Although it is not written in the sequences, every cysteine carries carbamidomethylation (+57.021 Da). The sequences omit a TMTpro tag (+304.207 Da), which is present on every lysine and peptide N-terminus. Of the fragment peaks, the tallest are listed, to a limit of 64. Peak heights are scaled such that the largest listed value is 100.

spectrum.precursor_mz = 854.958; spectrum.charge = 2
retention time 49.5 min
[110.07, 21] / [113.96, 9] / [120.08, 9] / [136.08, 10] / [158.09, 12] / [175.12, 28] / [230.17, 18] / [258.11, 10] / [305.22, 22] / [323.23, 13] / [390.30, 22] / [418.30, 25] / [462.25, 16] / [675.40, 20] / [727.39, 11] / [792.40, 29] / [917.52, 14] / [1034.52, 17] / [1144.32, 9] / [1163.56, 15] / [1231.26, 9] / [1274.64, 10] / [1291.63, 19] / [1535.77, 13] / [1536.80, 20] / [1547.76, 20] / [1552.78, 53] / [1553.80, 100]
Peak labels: y1-NH3 = 158.09 | y1 = 175.12 | tag ion = 305.22 | a1 = 390.30 | b1 = 418.30 | y4 = 462.25 | b3 = 675.40 | y7 = 792.40 | b5 = 917.52 | y9 = 1034.52 | y10 = 1163.56 | y11 = 1291.63
Match: IQELEAQMGVMR
Chance of being right: 0.99
Modifications: only the fixed ones
Molecular formula: C66[13C]7H126N18[15N]2O22S2
Matched intensity: 42%
Cleavages seen: 6 of 11
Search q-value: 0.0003
Protein: Myosin phosphatase Rho-interacting protein (Mprip, Q5SWZ5)
Protein positions: 1914-1925
Species: Mus musculus
Precursor neutral mass: 1707.901 Da

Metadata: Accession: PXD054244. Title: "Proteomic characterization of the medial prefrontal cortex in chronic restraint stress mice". The sample analysed here came from Mus musculus. Conditions of this sample: material: medial prefrontal cortex. Proteolysis was carried out with trypsin. The measurements were made on Orbitrap Fusion Lumos.